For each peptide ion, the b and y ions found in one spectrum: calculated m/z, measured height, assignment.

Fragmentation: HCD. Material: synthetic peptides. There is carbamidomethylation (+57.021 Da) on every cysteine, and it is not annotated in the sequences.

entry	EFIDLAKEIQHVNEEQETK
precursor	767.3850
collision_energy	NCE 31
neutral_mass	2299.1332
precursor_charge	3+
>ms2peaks
147.113 <0.300> "y1"
248.160 <0.500> "y2"
277.118 <0.900> "b2"
377.203 <0.200> "y3"
505.229 <0.200> "b4"
557.262 <0.400> "y9^2"
634.304 <0.200> "y5"
662.848 <0.200> "b11^2"
742.355 <0.200> "y12^2"
763.347 <0.200> "y6"
806.402 <0.600> "y13^2"
841.921 <0.700> "y14^2"
877.390 <0.900> "y7"
898.463 <0.400> "y15^2"
955.976 <1.000> "y16^2"
976.458 <0.500> "y8"
1012.518 <0.500> "y17^2"
1113.517 <0.300> "y9"
1187.631 <0.300> "b10"
//

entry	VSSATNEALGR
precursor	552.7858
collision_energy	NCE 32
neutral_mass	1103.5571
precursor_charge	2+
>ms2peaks
175.119 <0.040> "y1"
187.108 <0.220> "b2"
232.140 <0.150> "y2"
274.140 <0.050> "b3"
345.177 <0.030> "b4"
345.224 <0.120> "y3"
380.701 <0.050> "y7^2"
416.262 <0.280> "y4"
459.736 <0.020> "y9^2"
503.252 <0.050> "y10^2"
545.304 <0.210> "y5"
659.347 <0.430> "y6"
760.395 <1.000> "y7"
831.432 <0.320> "y8"
918.464 <0.660> "y9"
1005.496 <0.400> "y10"
//

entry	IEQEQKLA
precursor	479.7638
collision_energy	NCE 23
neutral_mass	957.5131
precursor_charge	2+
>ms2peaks
203.139 <0.180> "y2"
243.134 <0.820> "b2"
331.234 <0.130> "y3"
358.701 <0.240> "y6^2"
371.193 <0.140> "b3"
378.698 <0.160> "b6^2"
423.222 <0.090> "y7^2"
435.240 <0.340> "b7^2"
459.293 <0.100> "y4"
500.235 <0.070> "b4"
588.335 <0.220> "y5"
628.294 <0.120> "b5"
716.394 <1.000> "y6"
756.389 <0.420> "b6"
845.436 <0.460> "y7"
869.473 <0.100> "b7"
//

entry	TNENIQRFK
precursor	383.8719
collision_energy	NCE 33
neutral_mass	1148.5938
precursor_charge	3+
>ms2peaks
147.113 <0.260> "y1"
216.098 <0.330> "b2"
225.645 <0.030> "y3^2"
289.674 <0.070> "y4^2"
294.181 <0.120> "y2"
346.216 <0.160> "y5^2"
403.238 <0.100> "y6^2"
450.282 <0.270> "y3"
467.759 <0.080> "y7^2"
524.780 <0.070> "y8^2"
578.341 <1.000> "y4"
691.425 <0.450> "y5"
805.468 <0.400> "y6"
934.510 <0.050> "y7"
//

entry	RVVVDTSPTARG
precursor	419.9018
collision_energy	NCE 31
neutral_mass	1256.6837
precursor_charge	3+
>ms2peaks
232.140 <0.020> "y2"
251.143 <0.360> "y5^2"
256.177 <0.020> "b2"
294.659 <0.020> "y6^2"
303.178 <0.090> "y3"
335.698 <0.010> "b6^2"
355.245 <0.230> "b3"
404.225 <0.310> "y4"
454.314 <0.240> "b4"
501.278 <1.000> "y5"
569.341 <0.440> "b5"
588.310 <0.100> "y6"
670.388 <0.200> "b6"
689.358 <0.030> "y7"
757.420 <0.090> "b7"
804.385 <0.020> "y8"
//

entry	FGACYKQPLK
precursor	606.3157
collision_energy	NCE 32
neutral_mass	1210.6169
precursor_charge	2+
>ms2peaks
147.113 <0.660> "y1"
205.097 <0.880> "b2"
260.197 <0.170> "y2"
276.134 <0.310> "b3"
357.250 <1.000> "y3"
428.195 <0.070> "b7^2"
436.165 <0.170> "b4"
468.752 <0.530> "y7^2"
476.721 <0.190> "b8^2"
485.308 <0.140> "y4"
504.271 <0.550> "y8^2"
532.781 <0.980> "y9^2"
599.228 <0.120> "b5"
613.403 <0.420> "y5"
727.323 <0.150> "b6"
776.466 <0.760> "y6"
855.382 <0.560> "b7"
936.497 <0.450> "y7"
952.435 <0.060> "b8"
1007.534 <0.220> "y8"
1064.556 <0.260> "y9"
1065.519 <0.260> "b9"
//

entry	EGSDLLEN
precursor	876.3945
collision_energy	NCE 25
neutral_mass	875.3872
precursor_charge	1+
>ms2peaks
133.061 <0.030> "y1"
262.103 <0.080> "y2"
274.103 <0.050> "b3"
375.187 <0.280> "y3"
389.130 <0.080> "b4"
488.271 <0.130> "y4"
502.214 <0.440> "b5"
615.298 <0.950> "b6"
744.341 <1.000> "b7"
//